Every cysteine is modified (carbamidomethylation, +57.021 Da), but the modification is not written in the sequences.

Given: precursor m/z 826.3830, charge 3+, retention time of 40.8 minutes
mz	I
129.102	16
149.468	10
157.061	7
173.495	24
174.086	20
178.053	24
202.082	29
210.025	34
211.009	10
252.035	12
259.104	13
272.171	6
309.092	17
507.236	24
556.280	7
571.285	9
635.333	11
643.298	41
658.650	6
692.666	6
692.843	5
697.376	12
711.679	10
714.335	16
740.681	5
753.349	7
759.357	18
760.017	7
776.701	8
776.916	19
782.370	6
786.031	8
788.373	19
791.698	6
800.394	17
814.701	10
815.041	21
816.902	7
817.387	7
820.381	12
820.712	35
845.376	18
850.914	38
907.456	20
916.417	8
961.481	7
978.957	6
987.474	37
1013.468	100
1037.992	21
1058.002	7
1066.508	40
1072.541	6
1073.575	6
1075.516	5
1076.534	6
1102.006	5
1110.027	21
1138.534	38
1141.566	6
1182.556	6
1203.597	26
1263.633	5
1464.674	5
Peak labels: 272.171 [y2], 643.298 [y5], 714.335 [y6], 845.376 [y7], 916.417 [y8], 1013.468 [y9], 507.236 [y9++], 1141.566 [y10], 571.285 [y10++], 635.333 [y11++], 692.843 [y12++], 800.394 [y14++], 850.914 [y15++], 907.456 [y16++], 987.474 [y17++], 1037.992 [y18++], 1066.508 [y19++], 1110.027 [y20++], 1138.534 [y21++], 759.357 [y21+++], 788.373 [y22+++], 202.082 [b2], 259.104 [b3], 1464.674 [b14], 978.957 [y17-NH3++], 1058.002 [y19-NH3++], 174.086 [a2], 820.381 [p-H2O+++], 820.712 [p-NH3+++]
Match: NSGSGTCLTSQDKKPAMAPCNPR 0.99
Modifications: only the fixed ones
Formula: C98H165N33O36S3
Calculated monoisotopic mass: 2476.1257 Da
Mass error: +0.6 ppm
Protein: Polypeptide N-acetylgalactosaminyltransferase 6 (Galnt6, Q8C7U7)
Location: 591-613
Precursor neutral mass: 2476.127 Da

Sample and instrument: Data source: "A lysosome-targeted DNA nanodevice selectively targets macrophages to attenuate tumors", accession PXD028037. Sampled organism(s): Mus musculus. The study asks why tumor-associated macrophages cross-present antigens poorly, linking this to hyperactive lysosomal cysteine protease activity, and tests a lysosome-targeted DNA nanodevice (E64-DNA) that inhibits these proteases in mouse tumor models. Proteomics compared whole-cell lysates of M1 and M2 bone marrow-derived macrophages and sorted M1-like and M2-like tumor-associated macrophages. Digestion: trypsin. Spectra were acquired by HCD fragmentation; the instrument was Orbitrap Fusion Lumos.